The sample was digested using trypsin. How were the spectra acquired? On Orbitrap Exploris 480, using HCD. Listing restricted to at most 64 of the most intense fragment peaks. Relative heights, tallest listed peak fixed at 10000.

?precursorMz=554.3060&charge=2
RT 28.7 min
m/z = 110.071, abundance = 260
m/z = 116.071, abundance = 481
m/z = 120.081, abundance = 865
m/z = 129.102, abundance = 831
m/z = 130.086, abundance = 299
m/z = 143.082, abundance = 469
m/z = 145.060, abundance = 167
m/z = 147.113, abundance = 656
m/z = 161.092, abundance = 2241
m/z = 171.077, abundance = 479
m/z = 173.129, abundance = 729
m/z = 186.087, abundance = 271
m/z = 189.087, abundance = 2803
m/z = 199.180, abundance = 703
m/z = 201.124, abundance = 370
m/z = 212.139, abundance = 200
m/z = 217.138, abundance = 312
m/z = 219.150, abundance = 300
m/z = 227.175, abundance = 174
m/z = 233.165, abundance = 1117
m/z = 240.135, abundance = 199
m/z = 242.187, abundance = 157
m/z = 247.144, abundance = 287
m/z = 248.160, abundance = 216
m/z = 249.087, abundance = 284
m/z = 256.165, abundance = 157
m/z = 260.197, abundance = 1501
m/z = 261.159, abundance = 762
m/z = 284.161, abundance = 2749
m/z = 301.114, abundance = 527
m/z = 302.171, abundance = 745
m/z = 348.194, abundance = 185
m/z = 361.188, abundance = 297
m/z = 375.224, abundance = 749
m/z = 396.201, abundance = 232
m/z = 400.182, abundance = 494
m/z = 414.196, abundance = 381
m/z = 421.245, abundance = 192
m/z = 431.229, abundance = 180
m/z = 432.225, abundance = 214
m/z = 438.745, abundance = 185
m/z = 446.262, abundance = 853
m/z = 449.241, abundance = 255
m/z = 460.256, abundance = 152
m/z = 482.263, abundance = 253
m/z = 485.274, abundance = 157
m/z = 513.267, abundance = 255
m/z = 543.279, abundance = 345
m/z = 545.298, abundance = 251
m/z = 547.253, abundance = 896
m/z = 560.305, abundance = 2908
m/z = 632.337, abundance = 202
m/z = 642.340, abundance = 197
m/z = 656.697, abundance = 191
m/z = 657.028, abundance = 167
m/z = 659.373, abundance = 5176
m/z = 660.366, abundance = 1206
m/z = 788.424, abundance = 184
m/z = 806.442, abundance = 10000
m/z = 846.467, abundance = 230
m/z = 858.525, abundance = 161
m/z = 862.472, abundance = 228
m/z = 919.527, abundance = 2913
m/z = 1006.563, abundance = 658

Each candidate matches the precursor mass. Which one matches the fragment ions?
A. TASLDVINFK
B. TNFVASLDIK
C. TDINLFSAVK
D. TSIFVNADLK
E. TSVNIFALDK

D
Ion types: b and y; matched: 2 for A, 4 for B, 3 for C, 12 for D and 7 for E.

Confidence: high
Annotation: {"y(1)+": 147.113, "y(2)+": 260.197, "y(3)+": 375.224, "y(4)+": 446.262, "y(5)+": 560.305, "y(6)+": 659.373, "y(7)+": 806.442, "y(8)+": 919.527, "y(9)+": 1006.563, "b(2)+": 189.087, "b(3)+": 302.171, "b(4)+": 449.241, "y(1)-H2O+": 129.102, "y(1)-NH3+": 130.086, "y(2)-H2O+": 242.187, "y(5)-NH3+": 543.279, "y(7)-H2O+": 788.424, "b(2)-H2O+": 171.077, "b(3)-H2O+": 284.161, "b(4)-H2O+": 431.229, "a(2)+": 161.092, "a(4)+": 421.245, "precursor-H2O++": 545.298, "int SI-CO": 173.129, "int NA": 186.087, "int SI": 201.124, "int FV-CO": 219.150, "int IF-CO": 233.165, "int FV": 247.144, "int IF": 261.159, "int NAD": 301.114, "int SIF": 348.194, "int FVN": 361.188, "int VNAD": 400.182, "int NADL": 414.196, "int FVNA": 432.225, "F immonium": 120.081}